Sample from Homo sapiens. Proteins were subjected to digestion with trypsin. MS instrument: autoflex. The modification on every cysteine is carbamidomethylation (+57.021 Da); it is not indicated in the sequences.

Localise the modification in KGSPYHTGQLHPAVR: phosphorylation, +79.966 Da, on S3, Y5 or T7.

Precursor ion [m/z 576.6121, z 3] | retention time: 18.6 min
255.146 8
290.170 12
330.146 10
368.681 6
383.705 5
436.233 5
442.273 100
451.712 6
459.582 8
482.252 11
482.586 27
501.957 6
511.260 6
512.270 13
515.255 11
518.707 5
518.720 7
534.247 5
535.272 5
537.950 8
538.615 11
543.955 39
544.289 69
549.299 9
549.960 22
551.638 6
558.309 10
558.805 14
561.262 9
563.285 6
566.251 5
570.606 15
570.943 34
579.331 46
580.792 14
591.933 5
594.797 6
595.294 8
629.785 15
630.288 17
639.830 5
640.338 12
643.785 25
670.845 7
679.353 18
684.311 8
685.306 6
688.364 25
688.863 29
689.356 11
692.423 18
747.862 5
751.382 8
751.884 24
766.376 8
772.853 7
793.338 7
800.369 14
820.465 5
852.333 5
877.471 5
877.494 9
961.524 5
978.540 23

With the modification on S3 there is a fit to y(11)++ at 639.830 and y(12)++ at 688.364; with it on Y5 there is not. Ion evidence (y(10)++ at 558.309, y(12)++ at 688.364 and y(9) at 978.540) fits S3, not T7. Position of the modification: S3. Written out: KGS[+79.9663]PYHTGQLHPAVR.

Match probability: 0.99
Fragment ions: 255.146 b(3)-H3PO4, 290.170 y(5)++, 442.273 y(4), 515.255 b(5)-H3PO4, 518.720 b(9)++, 543.955 parent-H3PO4+++, 544.289 parent-H3PO4+++ iso1, 549.299 y(10)-H2O++, 558.309 y(10)++, 566.251 b(10)-H2O++, 570.606 parent-H2O+++, 570.943 parent-NH3+++, 579.331 y(5), 594.797 b(11)-H3PO4++, 595.294 b(11)-H3PO4++ iso1, 639.830 y(11)++, 643.785 b(11)++, 679.353 y(12)-H2O++, 688.364 y(12)++, 688.863 y(12)++ iso1, 692.423 y(6), 751.382 y(14)-H3PO4++, 800.369 y(14)++, 820.465 y(7), 877.494 y(8), 961.524 y(9)-NH3, 978.540 y(9)